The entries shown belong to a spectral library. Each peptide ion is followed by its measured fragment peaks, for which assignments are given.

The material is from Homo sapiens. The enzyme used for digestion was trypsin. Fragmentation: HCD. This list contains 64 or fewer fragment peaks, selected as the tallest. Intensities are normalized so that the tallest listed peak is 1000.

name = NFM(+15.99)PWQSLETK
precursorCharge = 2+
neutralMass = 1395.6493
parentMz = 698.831
n	mass/charge	Abundance	label
1	120.081	62	F immonium
2	129.102	27	y1-H2O
3	147.113	35	y1
4	197.128	31
5	214.086	96
6	215.139	72	internal LE-CO
7	217.097	43
8	225.123	33	internal LE-H2O
9	234.123	231	a2
10	234.145	29
11	243.134	32	internal LE
12	244.108	23	b2-H2O
13	245.092	47	b2-NH3
14	248.160	103	y2
15	249.105	28
16	256.144	26	internal PW-CO
17	259.092	59
18	262.118	205	b2
19	284.138	41	internal PW
20	300.133	31
21	305.095	22
22	326.114	31
23	327.145	48
24	328.125	30
25	343.139	42
26	345.155	198	b3-CH4SO
27	354.166	49
28	359.192	36	y3-H2O
29	372.176	23
30	374.116	24
31	377.202	38	y3
32	391.143	69	b3-H2O
33	392.126	29	b3-NH3
34	409.154	265	b3
35	412.197	82	internal PWQ
36	483.207	40
37	490.286	36	y4
38	494.758	153	y8++
39	499.232	28	internal PWQS
40	501.215	22
41	536.276	47	y9-CH4SO++
42	557.365	108
43	568.276	78	y9++
44	577.319	137	y5
45	594.308	28
46	666.833	72	precursor-CH4SO++
47	667.323	49
48	668.400	45
49	685.424	27
50	687.364	23	y6-H2O
51	688.354	52	y6-NH3
52	705.377	105	y6
53	741.354	64	internal PWQSLE
54	784.491	129
55	824.386	31
56	842.404	27
57	891.455	92	y7
58	897.570	43
59	970.493	44	y8-H2O
60	988.509	1000	y8
61	1026.627	35
62	1071.547	70	y9-CH4SO
63	1135.542	106	y9
64	1155.651	36
Certainty: 0.99

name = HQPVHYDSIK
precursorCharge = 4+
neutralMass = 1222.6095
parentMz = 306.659
n	mass/charge	Abundance	label
1	110.065	42
2	110.072	872	H immonium
3	111.055	32
4	119.049	28
5	120.081	39
6	129.102	384	y1-H2O
7	130.086	1000	y1-NH3
8	135.952	21
9	136.076	589	Y immonium
10	138.066	32
11	147.113	592	y1
12	155.092	202
13	167.045	67
14	173.128	59
15	199.652	24
16	213.992	195
17	217.629	32
18	221.104	53
19	230.008	31
20	237.135	40	internal VH
21	249.098	349	b2-NH3
22	255.019	59
23	256.868	33
24	260.197	231	y2
25	264.980	742
26	265.007	45
27	266.124	421	b2
28	270.883	49
29	273.134	43	internal HY-CO
30	279.098	38	internal YD
31	279.233	29
32	284.009	208
33	288.895	169
34	300.148	72
35	301.129	172	internal HY
36	328.141	138
37	347.228	77	y3
38	347.809	29
39	365.143	36
40	366.130	49	internal YDS
41	372.095	34
42	398.148	34
43	399.213	59
44	404.700	29
45	416.158	68	internal HYD
46	421.682	36
47	426.768	40
48	427.208	246
49	439.205	38	b7++
50	457.184	49
51	462.249	154	b4
52	464.706	139
53	536.279	58
54	564.265	340
55	599.306	55	b5
56	612.275	71	internal PVHYD
57	625.322	44	y5
58	698.323	50
59	1129.021	47
Certainty: 0.99